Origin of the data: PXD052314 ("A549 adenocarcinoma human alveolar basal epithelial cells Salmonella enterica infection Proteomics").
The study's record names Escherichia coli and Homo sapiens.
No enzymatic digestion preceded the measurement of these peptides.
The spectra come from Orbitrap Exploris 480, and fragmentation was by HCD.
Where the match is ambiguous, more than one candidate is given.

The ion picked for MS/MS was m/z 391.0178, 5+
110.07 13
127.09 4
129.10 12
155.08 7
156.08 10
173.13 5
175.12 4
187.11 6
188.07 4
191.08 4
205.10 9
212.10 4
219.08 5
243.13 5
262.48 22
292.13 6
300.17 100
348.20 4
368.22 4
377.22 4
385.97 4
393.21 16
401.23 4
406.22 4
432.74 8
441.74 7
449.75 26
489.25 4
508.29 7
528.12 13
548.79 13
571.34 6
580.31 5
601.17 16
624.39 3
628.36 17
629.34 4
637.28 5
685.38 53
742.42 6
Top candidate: LSNKVEAIDVEEAKRLH
How sure: fairly high
Mods: none
Molecular formula: C84H143N25O28
Monoisotopic mass: 1950.0534 Da
Cleavages seen: 6 of 16
Neutral mass: 1950.053 Da
Marked peaks:
110.07	imm. H
156.08	y1
173.13	a2
368.22	y6-18^2
377.22	y6^2
432.74	y7-18^2
441.74	y7^2
548.79	y9^2
624.39	y5
742.42	b7